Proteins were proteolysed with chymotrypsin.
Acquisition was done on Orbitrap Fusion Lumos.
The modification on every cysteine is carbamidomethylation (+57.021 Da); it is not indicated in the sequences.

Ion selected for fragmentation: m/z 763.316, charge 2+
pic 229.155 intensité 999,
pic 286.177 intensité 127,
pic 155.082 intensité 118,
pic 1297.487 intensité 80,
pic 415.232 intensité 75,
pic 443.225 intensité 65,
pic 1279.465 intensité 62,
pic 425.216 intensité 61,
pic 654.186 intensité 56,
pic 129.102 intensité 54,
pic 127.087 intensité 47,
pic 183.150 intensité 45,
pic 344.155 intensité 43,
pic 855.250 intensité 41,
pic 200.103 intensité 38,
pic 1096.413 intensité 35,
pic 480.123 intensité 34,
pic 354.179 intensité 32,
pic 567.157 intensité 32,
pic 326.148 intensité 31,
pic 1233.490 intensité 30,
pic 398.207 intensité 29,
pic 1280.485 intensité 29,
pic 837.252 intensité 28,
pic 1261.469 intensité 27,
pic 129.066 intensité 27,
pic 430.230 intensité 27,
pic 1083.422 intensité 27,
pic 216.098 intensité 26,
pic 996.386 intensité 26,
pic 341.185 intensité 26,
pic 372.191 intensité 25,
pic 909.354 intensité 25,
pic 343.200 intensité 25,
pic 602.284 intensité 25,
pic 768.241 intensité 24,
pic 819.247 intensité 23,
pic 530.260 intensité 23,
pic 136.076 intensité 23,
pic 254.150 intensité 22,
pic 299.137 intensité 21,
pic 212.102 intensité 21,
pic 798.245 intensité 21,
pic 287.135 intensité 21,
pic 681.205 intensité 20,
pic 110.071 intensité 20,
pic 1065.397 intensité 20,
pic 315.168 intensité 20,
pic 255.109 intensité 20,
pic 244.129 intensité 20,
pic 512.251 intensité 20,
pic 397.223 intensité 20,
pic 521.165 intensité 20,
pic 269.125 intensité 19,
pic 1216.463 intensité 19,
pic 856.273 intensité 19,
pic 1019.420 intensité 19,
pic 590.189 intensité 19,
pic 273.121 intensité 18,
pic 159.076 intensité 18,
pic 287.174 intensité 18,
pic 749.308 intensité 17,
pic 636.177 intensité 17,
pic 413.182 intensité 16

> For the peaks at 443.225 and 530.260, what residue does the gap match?
Subtraction gives 87.035, which matches the residue mass of serine (S) (87.032).

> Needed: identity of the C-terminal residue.
It is leucine or isoleucine (L/I).

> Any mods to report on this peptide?
Yes, the peptide carries oxidation on M10.

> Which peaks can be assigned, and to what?
229.155  y2
286.177  y3
155.082  int. GP
1297.487  b15
415.232  a6
443.225  b6
1279.465  b15-H2O
425.216  b6-H2O
127.087  int. GP-CO
344.155  b5
200.103  b3
1096.413  b12
480.123  int. CM[+15.9949]GD
326.148  b5-H2O
1233.490  b15-CH4SO
129.066  b2
430.230  y5
1083.422  y11
216.098  int. GAS
996.386  y10
909.354  y9
343.200  y4
602.284  y7
530.260  b7
299.137  int. SGGP
212.102  int. GGP
287.135  b4
1065.397  y11-H2O
315.168  int. ASGV
244.129  int. SGV
512.251  b7-H2O
269.125  b4-H2O
273.121  int. GASG
159.076  int. AS
749.308  y8

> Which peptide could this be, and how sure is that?
AGASGVSSCM[+15.9949]GDSGGPL
Match probability: 99%

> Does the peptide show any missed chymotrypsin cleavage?
No, none.

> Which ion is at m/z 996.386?
The peak at m/z 996.386 comes from y10, that is, the last 10 residues (SCMGDSGGPL), charge 1+.